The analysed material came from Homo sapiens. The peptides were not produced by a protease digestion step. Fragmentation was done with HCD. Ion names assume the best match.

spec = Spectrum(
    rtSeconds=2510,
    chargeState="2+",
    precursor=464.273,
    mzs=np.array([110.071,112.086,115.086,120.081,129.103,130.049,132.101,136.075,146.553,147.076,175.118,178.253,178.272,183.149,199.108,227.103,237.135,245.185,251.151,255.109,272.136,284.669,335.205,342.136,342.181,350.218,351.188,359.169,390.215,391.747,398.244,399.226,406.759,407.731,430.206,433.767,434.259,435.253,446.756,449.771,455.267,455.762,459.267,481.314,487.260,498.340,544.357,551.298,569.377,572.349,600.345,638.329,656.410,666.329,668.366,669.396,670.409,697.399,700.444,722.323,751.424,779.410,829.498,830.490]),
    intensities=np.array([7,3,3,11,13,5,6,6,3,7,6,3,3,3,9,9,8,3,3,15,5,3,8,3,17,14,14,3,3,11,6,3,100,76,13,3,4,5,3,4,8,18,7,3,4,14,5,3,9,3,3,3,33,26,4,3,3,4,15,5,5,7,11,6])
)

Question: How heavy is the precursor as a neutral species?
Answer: 926.531 Da. Working: subtract the proton mass 1.00728 from the m/z, then multiply by 2.

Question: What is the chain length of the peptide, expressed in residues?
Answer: Number of residues: 8.

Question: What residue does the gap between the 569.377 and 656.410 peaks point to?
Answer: The residue matching the gap of 87.033 is serine (S), residue mass 87.032.

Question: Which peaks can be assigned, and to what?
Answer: [(132.101, "y1 +L"), (245.185, "y2 +I"), (498.340, "y4 +PR"), (569.377, "y5 +A"), (656.410, "y6 +S"), (406.759, "y7^2+ +R"), (272.136, "b2 +DR"), (359.169, "b3 +S"), (430.206, "b4 +A"), (342.181, "b6^2+ +PR"), (481.314, "y4-NH3"), (398.244, "y7-NH3^2+"), (255.109, "b2-NH3"), (342.136, "b3-NH3"), (666.329, "b6-NH3"), (779.410, "b7-NH3"), (390.215, "b7-NH3^2+"), (455.267, "precursor-H2O^2+"), (455.762, "precursor-NH3^2+"), (112.086, "imm R-NH3")]

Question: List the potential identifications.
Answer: DRSAPRIL
Chance of being right: 99%
Other contenders: none in contention

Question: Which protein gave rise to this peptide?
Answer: Protein MTSS 2 (MTSS2, Q765P7), residues 740 to 747.

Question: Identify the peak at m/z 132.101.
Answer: m/z 132.101 is due to y1, that is, the last residue (L), charge 1+.

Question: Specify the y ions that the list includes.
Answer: y1, y2, y4, y5, y6 and y7.

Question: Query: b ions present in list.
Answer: b2, b3, b4 and b6.